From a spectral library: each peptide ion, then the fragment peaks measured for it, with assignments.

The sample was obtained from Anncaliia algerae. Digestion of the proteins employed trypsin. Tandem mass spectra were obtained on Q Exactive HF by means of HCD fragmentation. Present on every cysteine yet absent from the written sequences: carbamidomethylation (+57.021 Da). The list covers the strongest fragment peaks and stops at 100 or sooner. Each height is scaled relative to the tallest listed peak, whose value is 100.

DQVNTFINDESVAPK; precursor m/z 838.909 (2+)
[129.10, 7] y1-H2O
[133.06, 27]
[136.08, 12]
[147.11, 13] y1
[182.15, 7]
[183.11, 9]
[216.10, 17] a2
[216.24, 25]
[216.26, 7]
[227.07, 15] b2-NH3
[244.09, 100] b2
[244.17, 36] y2
[315.20, 20] y3
[343.16, 9] b3
[351.14, 8]
[630.34, 10] y6
[859.41, 17] y8
[972.49, 19] y9
[1119.55, 16] y10
Probability: 0.99

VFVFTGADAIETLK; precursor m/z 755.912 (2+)
[120.08, 59] imm. F
[129.10, 20] y1-H2O
[136.08, 12]
[147.11, 11] y1
[152.06, 6]
[207.64, 6]
[219.15, 83] a2
[247.14, 100] b2
[249.13, 6] int FT
[260.20, 8] y2
[272.27, 6]
[308.97, 8]
[346.21, 18] b3
[361.24, 11] y3
[415.22, 13] int AIET
[490.29, 7] y4
[674.39, 7]
[735.60, 7]
[759.34, 8]
[789.44, 11] y7
[917.49, 19] y9
[1018.54, 26] y10
[1165.60, 19] y11
[1264.67, 8] y12
Probability: 0.99

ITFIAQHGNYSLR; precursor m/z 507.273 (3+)
[101.07, 11] imm. Q
[101.11, 10]
[110.07, 33] imm. H
[119.20, 5]
[120.08, 88] imm. F
[128.04, 6]
[129.10, 50]
[130.09, 12]
[133.09, 11]
[136.08, 35] imm. Y
[142.12, 27]
[147.11, 18]
[158.09, 8] y1-NH3
[159.09, 8]
[159.11, 18]
[169.13, 7]
[173.03, 5]
[173.13, 8]
[175.12, 43] y1
[185.17, 6]
[186.09, 8]
[187.11, 9]
[187.14, 42] a2
[197.13, 19] b2-H2O
[199.18, 8]
[201.12, 7]
[215.14, 61] b2
[216.58, 13]
[217.14, 8]
[219.01, 7]
[221.13, 22]
[233.17, 32]
[240.93, 6]
[243.13, 25]
[249.12, 20]
[249.16, 6]
[256.91, 14]
[261.16, 13]
[267.15, 9]
[268.82, 7]
[274.19, 6]
[274.92, 27]
[287.43, 6]
[288.20, 11] y2
[292.93, 48]
[294.18, 11]
[303.54, 8]
[318.32, 6]
[331.01, 7]
[332.19, 6]
[334.92, 81]
[352.93, 100]
[353.88, 7]
[368.90, 33]
[375.23, 15] y3
[386.91, 83]
[390.66, 10]
[399.21, 7]
[404.92, 21]
[420.18, 7]
[423.72, 29] y7²⁺
[433.17, 8]
[434.18, 19]
[443.18, 56]
[444.18, 11]
[444.24, 7]
[446.92, 33]
[470.22, 8]
[474.22, 9]
[474.30, 19]
[474.70, 11]
[479.23, 15] y8-NH3²⁺
[485.21, 31]
[485.72, 10]
[487.74, 8] y8²⁺
[489.22, 15]
[492.73, 8]
[498.23, 42]
[523.27, 11] y9²⁺
[576.29, 7]
[579.81, 19] y10²⁺
[587.39, 24]
[653.34, 13] y11²⁺
[704.86, 8]
[709.36, 43] y6
[739.36, 10]
[772.47, 72]
[781.30, 9]
[811.31, 8]
[846.43, 34] y7
[847.42, 12]
[875.40, 7]
[901.51, 20]
[974.48, 9] y8
[1045.51, 19] y9
Probability: 0.99

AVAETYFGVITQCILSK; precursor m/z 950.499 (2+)
[129.10, 43] y1-H2O
[136.07, 61] imm. Y
[143.12, 59] a2
[147.11, 48] y1
[171.11, 100] b2
[201.09, 53] int AE
[242.15, 54] b3
[246.57, 31]
[269.01, 33]
[347.23, 64] y3
[359.97, 34]
[472.24, 36] b5
[489.01, 41]
[504.39, 30]
[617.28, 31] b6-H2O
[628.33, 36]
[845.00, 43]
[849.45, 74] y7
[962.53, 58] y8
[1118.61, 97] y10
[1120.59, 46]
[1265.69, 74] y11
[1429.78, 38]
Probability: 0.99